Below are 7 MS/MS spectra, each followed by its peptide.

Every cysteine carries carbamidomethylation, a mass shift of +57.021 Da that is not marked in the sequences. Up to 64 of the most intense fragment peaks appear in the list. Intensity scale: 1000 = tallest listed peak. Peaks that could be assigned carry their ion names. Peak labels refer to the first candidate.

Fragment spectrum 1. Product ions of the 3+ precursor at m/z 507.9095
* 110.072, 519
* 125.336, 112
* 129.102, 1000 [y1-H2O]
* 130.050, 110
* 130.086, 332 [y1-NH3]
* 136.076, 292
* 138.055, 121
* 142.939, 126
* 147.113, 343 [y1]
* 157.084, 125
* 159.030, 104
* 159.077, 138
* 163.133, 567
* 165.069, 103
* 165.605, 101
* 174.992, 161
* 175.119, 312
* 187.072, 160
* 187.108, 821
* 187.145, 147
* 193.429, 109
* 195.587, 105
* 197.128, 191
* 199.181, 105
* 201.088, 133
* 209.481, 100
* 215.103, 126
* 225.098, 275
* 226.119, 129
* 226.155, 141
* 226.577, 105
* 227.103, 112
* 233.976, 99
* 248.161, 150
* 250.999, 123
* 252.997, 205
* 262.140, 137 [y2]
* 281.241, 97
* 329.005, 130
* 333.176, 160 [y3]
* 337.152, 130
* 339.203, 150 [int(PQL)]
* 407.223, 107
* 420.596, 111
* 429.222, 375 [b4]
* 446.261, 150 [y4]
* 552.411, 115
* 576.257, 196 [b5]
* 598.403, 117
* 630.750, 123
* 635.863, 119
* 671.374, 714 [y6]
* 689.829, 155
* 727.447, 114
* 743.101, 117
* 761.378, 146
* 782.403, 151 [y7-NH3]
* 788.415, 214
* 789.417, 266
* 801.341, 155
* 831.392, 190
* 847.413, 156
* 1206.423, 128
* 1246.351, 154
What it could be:
  RTGNM[Oxidation]M[Oxidation]QPQLADK 99%

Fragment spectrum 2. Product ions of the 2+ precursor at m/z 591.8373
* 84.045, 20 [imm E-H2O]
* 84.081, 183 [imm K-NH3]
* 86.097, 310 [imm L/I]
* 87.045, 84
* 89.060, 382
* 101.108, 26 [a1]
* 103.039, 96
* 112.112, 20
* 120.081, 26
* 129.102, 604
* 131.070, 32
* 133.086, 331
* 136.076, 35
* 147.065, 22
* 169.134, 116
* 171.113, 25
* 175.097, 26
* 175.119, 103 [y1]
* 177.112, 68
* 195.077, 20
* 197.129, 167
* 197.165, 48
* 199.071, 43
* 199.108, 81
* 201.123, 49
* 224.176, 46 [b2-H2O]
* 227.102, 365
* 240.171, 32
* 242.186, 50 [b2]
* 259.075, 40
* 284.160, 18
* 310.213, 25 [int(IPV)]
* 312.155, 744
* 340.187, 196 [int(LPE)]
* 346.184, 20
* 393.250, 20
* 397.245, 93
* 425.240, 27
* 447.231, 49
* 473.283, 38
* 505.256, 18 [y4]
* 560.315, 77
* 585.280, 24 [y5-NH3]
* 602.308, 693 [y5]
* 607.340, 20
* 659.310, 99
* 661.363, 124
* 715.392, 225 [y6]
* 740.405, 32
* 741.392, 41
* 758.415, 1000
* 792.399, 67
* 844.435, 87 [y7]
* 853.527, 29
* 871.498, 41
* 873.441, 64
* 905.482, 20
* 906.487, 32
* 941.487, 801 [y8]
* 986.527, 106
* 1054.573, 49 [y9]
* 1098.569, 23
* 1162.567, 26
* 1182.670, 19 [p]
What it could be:
  KLPEIPVACR 99%

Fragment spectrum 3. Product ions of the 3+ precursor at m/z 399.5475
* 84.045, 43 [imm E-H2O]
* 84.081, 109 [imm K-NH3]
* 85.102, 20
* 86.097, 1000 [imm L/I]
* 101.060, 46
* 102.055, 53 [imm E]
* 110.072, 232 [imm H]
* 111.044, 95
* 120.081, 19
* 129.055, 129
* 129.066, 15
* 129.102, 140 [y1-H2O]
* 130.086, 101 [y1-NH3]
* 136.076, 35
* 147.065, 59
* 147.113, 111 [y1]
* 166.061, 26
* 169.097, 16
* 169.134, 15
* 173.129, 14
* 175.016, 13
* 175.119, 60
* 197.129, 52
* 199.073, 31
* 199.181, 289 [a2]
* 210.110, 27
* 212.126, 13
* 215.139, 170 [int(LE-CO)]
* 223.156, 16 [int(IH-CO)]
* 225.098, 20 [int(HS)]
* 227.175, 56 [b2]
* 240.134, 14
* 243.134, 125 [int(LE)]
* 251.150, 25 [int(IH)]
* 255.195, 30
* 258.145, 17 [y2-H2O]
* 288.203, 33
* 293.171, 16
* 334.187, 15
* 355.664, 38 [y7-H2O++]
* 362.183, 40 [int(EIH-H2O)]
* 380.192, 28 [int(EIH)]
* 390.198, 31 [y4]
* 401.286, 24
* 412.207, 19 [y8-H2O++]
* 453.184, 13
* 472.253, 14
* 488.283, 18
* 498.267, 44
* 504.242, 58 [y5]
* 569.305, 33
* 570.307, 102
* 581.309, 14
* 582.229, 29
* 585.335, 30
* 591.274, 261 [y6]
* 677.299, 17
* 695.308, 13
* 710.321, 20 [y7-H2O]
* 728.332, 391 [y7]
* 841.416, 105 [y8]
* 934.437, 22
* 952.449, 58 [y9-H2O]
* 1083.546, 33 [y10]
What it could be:
  LLEIHSNGGEK 99%

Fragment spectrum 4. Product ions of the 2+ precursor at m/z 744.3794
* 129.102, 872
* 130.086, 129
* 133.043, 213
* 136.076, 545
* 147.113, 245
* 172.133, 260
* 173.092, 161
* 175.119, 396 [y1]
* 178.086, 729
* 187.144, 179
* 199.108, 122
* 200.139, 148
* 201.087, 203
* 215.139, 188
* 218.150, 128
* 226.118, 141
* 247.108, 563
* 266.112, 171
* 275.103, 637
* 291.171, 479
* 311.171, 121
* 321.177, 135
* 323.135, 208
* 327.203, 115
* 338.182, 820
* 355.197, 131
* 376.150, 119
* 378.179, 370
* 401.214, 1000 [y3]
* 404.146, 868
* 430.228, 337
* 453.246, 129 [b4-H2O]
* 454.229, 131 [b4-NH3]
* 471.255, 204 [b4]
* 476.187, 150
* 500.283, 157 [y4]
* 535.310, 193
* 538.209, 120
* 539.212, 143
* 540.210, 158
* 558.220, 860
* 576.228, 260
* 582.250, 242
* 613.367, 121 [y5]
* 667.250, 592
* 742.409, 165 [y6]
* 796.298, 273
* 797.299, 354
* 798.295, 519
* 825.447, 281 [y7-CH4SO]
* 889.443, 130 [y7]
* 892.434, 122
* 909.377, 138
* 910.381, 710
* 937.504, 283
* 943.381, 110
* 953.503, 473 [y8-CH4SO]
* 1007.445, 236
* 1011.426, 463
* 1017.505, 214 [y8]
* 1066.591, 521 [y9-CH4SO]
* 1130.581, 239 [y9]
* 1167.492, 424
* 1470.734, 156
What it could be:
  DNKLQM[Oxidation]ELVPER 90%

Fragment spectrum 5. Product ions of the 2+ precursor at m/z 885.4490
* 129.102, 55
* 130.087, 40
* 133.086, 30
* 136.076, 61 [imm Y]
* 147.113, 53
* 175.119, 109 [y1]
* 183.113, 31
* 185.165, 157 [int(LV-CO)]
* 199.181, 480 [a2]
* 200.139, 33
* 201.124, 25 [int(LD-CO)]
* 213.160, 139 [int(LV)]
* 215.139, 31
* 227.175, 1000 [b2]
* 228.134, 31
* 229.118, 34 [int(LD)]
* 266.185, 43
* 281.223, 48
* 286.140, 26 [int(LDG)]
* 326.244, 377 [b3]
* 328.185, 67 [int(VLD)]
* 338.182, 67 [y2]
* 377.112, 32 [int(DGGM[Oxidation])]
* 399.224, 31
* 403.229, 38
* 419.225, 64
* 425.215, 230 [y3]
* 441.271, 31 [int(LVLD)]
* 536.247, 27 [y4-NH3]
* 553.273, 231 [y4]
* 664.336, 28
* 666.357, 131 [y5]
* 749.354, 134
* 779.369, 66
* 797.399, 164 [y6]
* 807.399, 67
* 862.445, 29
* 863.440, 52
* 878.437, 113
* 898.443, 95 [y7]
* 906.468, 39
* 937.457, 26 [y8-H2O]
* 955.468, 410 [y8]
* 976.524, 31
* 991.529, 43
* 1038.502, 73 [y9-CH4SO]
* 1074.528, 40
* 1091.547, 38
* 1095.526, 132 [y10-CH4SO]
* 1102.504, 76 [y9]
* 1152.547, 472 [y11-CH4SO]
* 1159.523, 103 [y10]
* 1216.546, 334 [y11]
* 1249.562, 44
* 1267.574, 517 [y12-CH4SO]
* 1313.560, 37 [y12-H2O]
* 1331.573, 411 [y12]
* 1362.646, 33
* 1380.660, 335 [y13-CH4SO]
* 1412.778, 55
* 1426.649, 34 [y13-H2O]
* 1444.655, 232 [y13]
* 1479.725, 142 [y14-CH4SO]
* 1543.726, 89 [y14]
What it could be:
  ILVLDGGM[Oxidation]GTMIQSYR 99%

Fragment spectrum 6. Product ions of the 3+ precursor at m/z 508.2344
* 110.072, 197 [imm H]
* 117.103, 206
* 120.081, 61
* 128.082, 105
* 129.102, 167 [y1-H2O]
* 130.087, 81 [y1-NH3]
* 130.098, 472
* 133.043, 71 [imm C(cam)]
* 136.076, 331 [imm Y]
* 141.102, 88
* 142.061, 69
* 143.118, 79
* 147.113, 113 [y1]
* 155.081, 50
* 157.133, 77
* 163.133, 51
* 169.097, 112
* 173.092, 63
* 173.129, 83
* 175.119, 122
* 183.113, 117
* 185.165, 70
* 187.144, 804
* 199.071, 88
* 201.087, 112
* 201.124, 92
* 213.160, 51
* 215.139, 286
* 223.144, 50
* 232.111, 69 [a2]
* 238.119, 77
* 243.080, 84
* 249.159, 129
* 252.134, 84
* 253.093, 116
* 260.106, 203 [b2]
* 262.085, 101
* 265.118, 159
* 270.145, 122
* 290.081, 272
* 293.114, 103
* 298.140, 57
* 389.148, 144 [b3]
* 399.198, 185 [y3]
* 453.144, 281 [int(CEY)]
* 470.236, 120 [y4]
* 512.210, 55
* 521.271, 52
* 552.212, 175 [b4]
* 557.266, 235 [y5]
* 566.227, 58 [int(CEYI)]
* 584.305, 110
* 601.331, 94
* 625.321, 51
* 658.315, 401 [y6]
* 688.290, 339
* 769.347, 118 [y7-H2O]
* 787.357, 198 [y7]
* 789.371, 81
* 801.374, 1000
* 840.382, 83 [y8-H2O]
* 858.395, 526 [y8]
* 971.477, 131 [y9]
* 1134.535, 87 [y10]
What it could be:
  VCEYIAETSAHDK 99%

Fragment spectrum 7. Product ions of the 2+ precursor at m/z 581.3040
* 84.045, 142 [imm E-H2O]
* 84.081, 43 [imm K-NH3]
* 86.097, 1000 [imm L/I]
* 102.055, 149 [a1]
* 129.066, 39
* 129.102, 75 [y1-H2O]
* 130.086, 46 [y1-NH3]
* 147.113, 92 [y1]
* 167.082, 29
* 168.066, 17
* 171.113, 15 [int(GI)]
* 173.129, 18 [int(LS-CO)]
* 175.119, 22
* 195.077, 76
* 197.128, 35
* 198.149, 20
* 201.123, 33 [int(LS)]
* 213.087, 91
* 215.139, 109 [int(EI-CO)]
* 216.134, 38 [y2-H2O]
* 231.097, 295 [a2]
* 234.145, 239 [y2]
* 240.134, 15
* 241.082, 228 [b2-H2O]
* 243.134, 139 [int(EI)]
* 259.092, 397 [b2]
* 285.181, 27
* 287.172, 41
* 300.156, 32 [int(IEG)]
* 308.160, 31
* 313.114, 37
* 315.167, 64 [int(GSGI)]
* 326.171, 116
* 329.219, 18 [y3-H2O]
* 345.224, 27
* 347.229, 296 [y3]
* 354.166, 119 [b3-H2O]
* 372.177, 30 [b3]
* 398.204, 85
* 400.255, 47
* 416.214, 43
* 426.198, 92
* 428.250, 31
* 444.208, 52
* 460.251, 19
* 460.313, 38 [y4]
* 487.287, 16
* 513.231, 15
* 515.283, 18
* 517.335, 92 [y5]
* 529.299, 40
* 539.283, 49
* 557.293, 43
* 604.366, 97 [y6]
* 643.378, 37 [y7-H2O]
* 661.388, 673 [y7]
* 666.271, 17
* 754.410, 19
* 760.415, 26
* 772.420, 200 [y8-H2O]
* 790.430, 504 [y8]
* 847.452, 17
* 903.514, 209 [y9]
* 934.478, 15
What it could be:
  EEIEGSGILSK 99%

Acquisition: The sample was digested using trypsin. Which instrument? Q Exactive. Fragment m/z values are singly charged equivalents where a charge could be assigned, and as recorded otherwise.